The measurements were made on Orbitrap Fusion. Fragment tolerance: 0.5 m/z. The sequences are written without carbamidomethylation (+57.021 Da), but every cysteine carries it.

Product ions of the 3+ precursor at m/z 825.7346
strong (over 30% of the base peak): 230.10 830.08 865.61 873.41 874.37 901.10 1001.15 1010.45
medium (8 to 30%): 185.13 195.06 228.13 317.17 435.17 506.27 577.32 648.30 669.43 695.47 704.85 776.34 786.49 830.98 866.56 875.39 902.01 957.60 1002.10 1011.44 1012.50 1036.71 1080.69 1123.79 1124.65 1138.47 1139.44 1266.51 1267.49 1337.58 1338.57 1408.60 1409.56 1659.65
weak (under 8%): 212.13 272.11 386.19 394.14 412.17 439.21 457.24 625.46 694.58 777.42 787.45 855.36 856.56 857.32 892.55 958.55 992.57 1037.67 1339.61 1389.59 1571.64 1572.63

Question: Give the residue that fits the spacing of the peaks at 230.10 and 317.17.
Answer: gap=87.07; residue=serine (S); residue mass=87.03

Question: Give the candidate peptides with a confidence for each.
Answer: TQSSASLAASYAAQQHPQAAASYR(+10.01)
Match confidence: firm

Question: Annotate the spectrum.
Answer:
873.41	y8
230.10	b2
874.37	y8 M+1
1010.45	y9
901.10	y17++
865.61	y16++
830.08	y15++
1001.15	y19++
1123.79	y22++
1011.44	y9 M+1
1138.47	y10 or b12
1337.58	y12 or b14
786.49	y14++
957.60	y18++
1036.71	y20++
1266.51	y11
669.43	y12++ or b14++
1408.60	y13
1267.49	y11 M+1
648.30	y6
185.13	y1
317.17	b3
704.85	y13++
1409.56	y13 M+1
577.32	y5
506.27	y4
776.34	y7
435.17	y3
457.24	b5-H2O
386.19	b4-H2O
1571.64	y14
856.56	y16-H2O++
212.13	b2-H2O
1572.63	y14 M+1
855.36	y8-H2O